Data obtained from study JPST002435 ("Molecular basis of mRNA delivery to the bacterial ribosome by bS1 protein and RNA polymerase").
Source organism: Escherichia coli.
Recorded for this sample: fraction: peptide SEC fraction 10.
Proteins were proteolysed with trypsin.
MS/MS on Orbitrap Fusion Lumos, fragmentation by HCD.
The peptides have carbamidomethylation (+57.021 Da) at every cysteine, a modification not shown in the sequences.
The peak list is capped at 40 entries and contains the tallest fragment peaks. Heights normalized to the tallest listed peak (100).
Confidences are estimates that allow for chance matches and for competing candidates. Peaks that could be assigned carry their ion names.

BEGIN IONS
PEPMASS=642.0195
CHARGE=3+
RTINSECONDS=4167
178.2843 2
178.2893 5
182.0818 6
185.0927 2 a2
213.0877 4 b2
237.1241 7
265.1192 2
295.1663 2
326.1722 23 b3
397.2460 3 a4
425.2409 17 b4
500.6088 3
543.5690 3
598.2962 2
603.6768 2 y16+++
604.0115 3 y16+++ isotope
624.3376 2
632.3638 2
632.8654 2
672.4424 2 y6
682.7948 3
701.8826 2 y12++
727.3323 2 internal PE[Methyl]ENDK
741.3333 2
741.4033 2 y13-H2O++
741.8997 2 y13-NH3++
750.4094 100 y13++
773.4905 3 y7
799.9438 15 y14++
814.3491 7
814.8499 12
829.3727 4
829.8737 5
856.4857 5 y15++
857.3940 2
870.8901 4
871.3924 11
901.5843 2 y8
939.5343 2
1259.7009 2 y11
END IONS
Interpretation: DPLVPE[Methyl]ENDKTTVIALR
Conf.: 75%
Competing matches: DPLVPEE[Methyl]NDKTTVIALR (10%)
Protein match: DNA-directed RNA polymerase subunit omega (rpoZ, P0A802); Residues: 36-52; Protein's organism: Escherichia coli